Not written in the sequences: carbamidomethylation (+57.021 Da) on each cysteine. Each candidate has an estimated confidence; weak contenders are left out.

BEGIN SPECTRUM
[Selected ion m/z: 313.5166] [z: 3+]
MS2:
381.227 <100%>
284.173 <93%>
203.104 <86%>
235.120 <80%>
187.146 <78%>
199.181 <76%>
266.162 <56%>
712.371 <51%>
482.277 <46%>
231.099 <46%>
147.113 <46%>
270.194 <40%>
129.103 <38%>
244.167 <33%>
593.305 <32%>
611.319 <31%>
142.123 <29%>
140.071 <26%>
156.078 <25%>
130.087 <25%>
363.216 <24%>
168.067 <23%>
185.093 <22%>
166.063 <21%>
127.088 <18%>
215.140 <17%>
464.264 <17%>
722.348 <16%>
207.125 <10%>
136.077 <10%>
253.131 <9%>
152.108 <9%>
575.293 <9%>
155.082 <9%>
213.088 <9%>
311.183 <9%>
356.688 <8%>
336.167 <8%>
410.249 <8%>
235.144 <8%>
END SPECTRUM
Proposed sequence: LLTETPHK [secure, 99%]
Chemical formula: C42H71N11O13; Monoisotopic mass: 937.5233 Da; Share of listed intensity explained: 75%; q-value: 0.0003; Neutral mass: 937.528 Da; Stretches of unproven order: none
Marked peaks: 129.103 y1-H2O; 130.087 y1-NH3; 147.113 y1; 187.146 LT-CO internal; 199.181 a2; 203.104 TE-CO internal; 207.125 PH-CO internal; 213.088 TE-H2O internal; 215.140 LT internal; 231.099 TE internal; 235.120 PH internal; 266.162 y2-H2O; 284.173 y2; 336.167 TPH internal; 356.688 y6(2+); 363.216 y3-H2O; 381.227 y3; 464.264 y4-H2O; 482.277 y4; 593.305 y5-H2O; 611.319 y5; 712.371 y6

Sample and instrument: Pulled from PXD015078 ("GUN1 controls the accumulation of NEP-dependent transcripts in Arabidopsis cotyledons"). The sample analysed here came from Arabidopsis thaliana. Sample conditions: strain: Col-0; genotype: wild type; material: seedlings (cotyledons); treatment: lincomycin; time: 6 days after sowing; extract: soluble protein fraction. Enzyme: trypsin. Which instrument? Q Exactive.